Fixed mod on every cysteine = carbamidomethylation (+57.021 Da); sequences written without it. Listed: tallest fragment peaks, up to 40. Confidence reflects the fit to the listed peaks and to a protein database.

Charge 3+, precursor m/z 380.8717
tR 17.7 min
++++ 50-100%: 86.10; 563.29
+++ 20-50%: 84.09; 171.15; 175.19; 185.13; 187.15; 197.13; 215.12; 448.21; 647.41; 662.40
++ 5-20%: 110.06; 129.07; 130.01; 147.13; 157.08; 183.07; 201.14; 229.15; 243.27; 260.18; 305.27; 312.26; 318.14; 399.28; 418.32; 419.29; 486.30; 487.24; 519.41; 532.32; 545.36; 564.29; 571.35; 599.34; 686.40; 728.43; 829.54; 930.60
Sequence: IPTTELSSHR (confidence 0.99)
PTMs: none | Chemical formula: C48H81N15O17 | Organism: Toxoplasma gondii | Neutral mass: 1139.593 Da | Residues whose order the peaks leave open: I1-P2, S8-H9
Explained peaks: 86.10 is Imm-L/I, 110.06 is Imm-H, 175.19 is y1+, 183.07 is a2+, 312.26 is y2+ or b3+, 399.28 is y3+, 486.30 is y4+, 599.34 is y5+, 728.43 is y6+, 829.54 is y7+ or b8+, 930.60 is y8+

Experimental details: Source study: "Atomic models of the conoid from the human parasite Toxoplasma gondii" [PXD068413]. Sample from Toxoplasma gondii. The protease used was trypsin. The instrument used was Orbitrap Eclipse. MS2 resolution: low (0.5 m/z tolerance).